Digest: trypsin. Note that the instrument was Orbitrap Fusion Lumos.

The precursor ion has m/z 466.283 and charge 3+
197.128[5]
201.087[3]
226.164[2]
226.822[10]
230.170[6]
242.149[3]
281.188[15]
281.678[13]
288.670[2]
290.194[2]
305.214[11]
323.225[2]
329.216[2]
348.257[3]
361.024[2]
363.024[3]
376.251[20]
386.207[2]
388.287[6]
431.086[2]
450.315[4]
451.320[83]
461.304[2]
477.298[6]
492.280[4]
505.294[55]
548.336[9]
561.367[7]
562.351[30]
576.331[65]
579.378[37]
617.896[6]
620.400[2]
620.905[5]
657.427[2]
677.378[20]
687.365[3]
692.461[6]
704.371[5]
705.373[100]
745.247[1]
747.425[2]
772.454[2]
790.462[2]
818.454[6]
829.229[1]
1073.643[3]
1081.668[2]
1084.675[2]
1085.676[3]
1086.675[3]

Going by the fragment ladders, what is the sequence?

The precursor at m/z 466.283 with charge 3+ has a neutral mass of 1395.827 Da.

y-ion ladder, read starting at the C-terminus, from H2O plus a proton (19.018):
y1 451.320: +432.302 = K(+304.21)
y2 579.378: +128.058 = Q
y3 692.461: +113.083 = L/I
Last y ion to MH+: 704.37 = a gap (residues unknown)

Reading the b ions from the N-terminus, with a proton (1.007) as the start:
b1 376.251: +375.244 = A with the terminal +304.21
b2 505.294: +129.043 = E
b3 576.331: +71.037 = A
b4 705.373: +129.042 = E
b5 818.454: +113.081 = L/I
Delta mass, final b ion to full peptide (MH+ minus water): 560.37 = a gap consistent with K(+304.21) + Q

Peptide: (tmtpro)-AEAELQK(tmtpro) | calculated mass: 1395.822 Da. The mass differences alone cannot distinguish L from I.

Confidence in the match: high, 98%
Ions assigned:
  201.087 int. EA
  226.164 y1 2+
  242.149 int. LQ
  281.678 y2-NH3 2+
  290.194 y2 2+
  305.214 tag ion
  348.257 a1
  376.251 b1
  451.320 y1
  477.298 a2
  505.294 b2
  548.336 a3
  561.367 y2-H2O
  562.351 y2-NH3
  576.331 b3
  579.378 y2
  677.378 a4
  687.365 b4-H2O
  692.461 y3
  705.373 b4
  790.462 a5
  818.454 b5